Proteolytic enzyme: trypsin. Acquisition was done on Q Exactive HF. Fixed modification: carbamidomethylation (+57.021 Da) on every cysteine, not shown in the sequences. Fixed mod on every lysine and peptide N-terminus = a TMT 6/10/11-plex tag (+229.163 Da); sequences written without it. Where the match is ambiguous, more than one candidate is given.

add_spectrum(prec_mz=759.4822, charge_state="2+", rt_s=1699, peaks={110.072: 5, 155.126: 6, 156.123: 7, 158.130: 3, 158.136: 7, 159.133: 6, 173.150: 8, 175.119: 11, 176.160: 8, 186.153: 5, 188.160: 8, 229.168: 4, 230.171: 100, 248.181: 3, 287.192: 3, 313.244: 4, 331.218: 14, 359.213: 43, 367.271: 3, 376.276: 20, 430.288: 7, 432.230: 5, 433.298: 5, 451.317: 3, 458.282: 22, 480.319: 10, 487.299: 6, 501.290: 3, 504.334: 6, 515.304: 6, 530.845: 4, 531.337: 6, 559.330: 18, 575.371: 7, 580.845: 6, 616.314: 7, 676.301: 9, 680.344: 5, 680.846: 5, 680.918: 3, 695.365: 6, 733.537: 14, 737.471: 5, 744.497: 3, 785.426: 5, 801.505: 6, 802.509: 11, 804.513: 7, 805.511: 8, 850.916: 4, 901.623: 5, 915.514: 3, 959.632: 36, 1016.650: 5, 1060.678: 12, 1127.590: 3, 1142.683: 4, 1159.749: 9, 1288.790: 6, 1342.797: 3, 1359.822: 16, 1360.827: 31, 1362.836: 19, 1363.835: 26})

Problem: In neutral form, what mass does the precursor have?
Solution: Multiplying (m/z − 1.00728) by 2 gives a neutral mass of 1516.950 Da.

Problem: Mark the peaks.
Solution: cleaved tag at 230.17 | a1 at 331.22 | b1 at 359.21 | y1 at 376.28 | a2 at 430.29 | b2 at 458.28 | y4^2 at 480.32 | y5^2 at 530.85 | a3 at 531.34 | b3 at 559.33 | y2 at 733.54 | b5 at 785.43 | y4 at 959.63 | y5 at 1060.68 | b6 at 1142.68 | y6 at 1159.75

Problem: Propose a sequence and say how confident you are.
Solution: EVTPEKK, highly likely, 85%